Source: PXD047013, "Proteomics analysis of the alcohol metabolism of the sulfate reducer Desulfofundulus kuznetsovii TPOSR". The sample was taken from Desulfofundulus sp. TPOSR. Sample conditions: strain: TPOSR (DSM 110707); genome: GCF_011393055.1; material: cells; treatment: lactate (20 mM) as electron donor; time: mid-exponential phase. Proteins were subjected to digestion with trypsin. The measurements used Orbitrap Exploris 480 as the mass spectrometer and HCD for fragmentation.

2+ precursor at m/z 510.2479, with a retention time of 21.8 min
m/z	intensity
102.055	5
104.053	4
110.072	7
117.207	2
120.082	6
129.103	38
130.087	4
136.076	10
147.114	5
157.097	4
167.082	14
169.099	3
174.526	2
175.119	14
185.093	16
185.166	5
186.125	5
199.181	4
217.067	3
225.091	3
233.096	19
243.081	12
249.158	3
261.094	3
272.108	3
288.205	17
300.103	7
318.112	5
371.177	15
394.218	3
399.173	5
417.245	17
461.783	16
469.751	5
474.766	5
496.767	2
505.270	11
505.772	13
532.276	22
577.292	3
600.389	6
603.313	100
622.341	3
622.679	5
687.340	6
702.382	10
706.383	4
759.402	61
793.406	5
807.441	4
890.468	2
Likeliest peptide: EMGVADELR - 0.99
Modified residues: none
Elemental formula: C41H70N12O16S
Mass error: +5.8 ppm
Share of listed intensity explained: 63%
Cleavages seen: 7 of 8
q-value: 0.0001
Protein match: Type I-A CRISPR-associated protein Cas4/Csa1 (cas4a, A0A6N7IM04)
Observed mass: 1018.481 Da
Identified fragments:
603.313	y5
759.402	y7
129.103	int GV-CO
532.276	y4
233.096	a2
417.245	y3
288.205	y2
175.119	y1
243.081	b2-H2O
702.382	y6
300.103	b3-H2O
102.055	a1
318.112	b3
399.173	b4-H2O
157.097	int GV
104.053	imm M
261.094	b2